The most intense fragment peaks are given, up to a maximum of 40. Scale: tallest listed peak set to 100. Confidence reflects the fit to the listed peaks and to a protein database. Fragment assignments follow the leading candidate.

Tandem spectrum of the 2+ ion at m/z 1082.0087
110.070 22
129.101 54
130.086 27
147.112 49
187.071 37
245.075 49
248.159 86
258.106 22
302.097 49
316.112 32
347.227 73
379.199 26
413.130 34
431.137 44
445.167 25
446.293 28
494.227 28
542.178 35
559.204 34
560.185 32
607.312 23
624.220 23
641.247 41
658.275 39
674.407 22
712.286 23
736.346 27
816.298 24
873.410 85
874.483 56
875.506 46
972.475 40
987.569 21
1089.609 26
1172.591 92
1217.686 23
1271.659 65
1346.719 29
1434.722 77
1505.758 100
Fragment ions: y1 +K at 147.11, y2 +T at 248.16, y3 +M at 379.20, y4 +D at 494.23, y5 +I at 607.31, y6 +E at 736.35, y7 +H at 873.41, y8 +V at 972.48, y10 +SL at 1172.59, y11 +V at 1271.66, y12 +Y at 1434.72, y13 +A at 1505.76, b4 at 445.17, b5 +N at 559.20, b6 +V at 658.28, y1-H2O at 129.10, y1-NH3 at 130.09, b5-NH3 at 542.18, b6-NH3 at 641.25, b7-NH3 at 712.29, imm H at 110.07
Proposed sequence: NSQDNVAYVSLVHEIDMTK, probable
Monoisotopic mass: 2162.0314 Da
Observed mass: 2162.003 Da
Residues the ladder does not order: N1-D4, S10-L11

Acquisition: The digestion used trypsin. Fragmentation by HCD; spectra measured on Orbitrap Exploris 480.